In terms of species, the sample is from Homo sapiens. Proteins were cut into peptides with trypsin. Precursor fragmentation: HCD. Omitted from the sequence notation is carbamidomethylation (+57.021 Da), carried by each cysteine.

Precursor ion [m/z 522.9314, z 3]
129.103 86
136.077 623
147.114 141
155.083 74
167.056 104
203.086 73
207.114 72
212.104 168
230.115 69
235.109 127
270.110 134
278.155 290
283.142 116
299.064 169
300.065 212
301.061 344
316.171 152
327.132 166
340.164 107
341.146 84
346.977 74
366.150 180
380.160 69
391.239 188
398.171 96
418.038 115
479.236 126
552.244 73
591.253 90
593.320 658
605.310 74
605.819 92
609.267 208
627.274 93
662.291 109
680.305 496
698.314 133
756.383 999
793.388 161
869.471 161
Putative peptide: AGTAGPGDALYAMLMK - 99%
PTMs: none
Error: +9.0 ppm
Explained intensity: 79%
Bonds covered: 9 of 15
From protein: Tumor necrosis factor receptor superfamily member 10A (TNFRSF10A, O00220)
Protein's organism: Homo sapiens
Neutral mass: 1565.772 Da
What each peak is: {"756.383": "y6", "593.320": "y5", "136.077": "imm. Y", "680.305": "b9-H2O", "278.155": "y2", "609.267": "b8-H2O", "391.239": "y3", "366.150": "int YAM", "212.104": "b3-H2O", "327.132": "int GPGD", "869.471": "y7", "793.388": "b10-H2O", "316.171": "int AML", "147.114": "y1", "270.110": "int PGD", "698.314": "b9", "235.109": "int YA", "479.236": "int LYAM", "283.142": "b4-H2O", "340.164": "b5-H2O", "627.274": "b8", "129.103": "y1-H2O", "341.146": "int PGDA", "155.083": "int GP", "605.310": "y11²⁺", "203.086": "int AM", "207.114": "int YA-CO", "230.115": "b3"}